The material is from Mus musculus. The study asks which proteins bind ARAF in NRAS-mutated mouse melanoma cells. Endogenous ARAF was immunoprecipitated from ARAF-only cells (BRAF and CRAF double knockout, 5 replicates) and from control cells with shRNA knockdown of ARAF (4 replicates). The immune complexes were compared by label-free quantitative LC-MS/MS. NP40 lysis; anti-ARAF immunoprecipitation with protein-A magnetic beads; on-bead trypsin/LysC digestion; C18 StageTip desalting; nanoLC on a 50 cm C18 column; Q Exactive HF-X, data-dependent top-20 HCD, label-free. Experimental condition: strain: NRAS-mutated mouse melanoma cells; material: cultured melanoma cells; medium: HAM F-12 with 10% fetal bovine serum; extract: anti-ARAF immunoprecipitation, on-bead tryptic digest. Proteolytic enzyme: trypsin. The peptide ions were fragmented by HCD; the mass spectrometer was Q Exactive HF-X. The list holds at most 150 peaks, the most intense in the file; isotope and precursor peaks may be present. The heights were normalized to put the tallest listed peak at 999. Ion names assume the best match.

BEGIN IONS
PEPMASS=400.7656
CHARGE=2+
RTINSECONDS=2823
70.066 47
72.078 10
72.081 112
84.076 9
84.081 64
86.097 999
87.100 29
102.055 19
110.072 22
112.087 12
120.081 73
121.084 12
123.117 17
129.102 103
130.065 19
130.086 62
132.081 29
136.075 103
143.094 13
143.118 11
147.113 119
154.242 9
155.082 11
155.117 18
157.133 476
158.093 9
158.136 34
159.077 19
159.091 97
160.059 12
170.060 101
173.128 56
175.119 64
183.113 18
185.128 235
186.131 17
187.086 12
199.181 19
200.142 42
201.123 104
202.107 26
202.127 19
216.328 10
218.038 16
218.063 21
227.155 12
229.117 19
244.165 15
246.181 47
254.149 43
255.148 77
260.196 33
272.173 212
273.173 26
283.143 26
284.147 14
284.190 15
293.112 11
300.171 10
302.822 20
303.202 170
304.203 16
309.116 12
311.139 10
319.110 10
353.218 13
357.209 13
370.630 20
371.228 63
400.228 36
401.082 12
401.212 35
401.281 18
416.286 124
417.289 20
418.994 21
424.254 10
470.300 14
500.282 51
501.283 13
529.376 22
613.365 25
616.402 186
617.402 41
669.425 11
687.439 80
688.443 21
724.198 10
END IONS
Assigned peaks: 72.081 = immonium V; 84.081 = immonium K-NH3; 86.097 = immonium L/I; 87.100 = immonium L/I isotope; 129.102 = y1-H2O+; 130.086 = y1-NH3+; 147.113 = y1+; 157.133 = a2+; 158.136 = a2+ isotope; 159.077 = int(AS); 173.128 = int(SI-CO); 183.113 = int(SI-H2O); 185.128 = b2+; 186.131 = b2+ isotope; 201.123 = int(SI); 202.127 = int(SI) isotope; 244.165 = a3+; 246.181 = y2+; 254.149 = b3-H2O+; 303.202 = y3+; 304.203 = y3+ isotope; 371.228 = int(SIIG); 416.286 = y4+; 417.289 = y4+ isotope; 616.402 = y6+; 617.402 = y6+ isotope; 669.425 = y7-H2O+; 687.439 = y7+; 688.443 = y7+ isotope
Candidate sequences:
- LASIIGVK, probability 0.99
Modified residues: none; Monoisotopic mass: 799.5167 Da; Precursor mass error: -0.1 ppm; Bonds covered: 6 of 7; Taxon: Mus musculus; Observed mass: 799.517 Da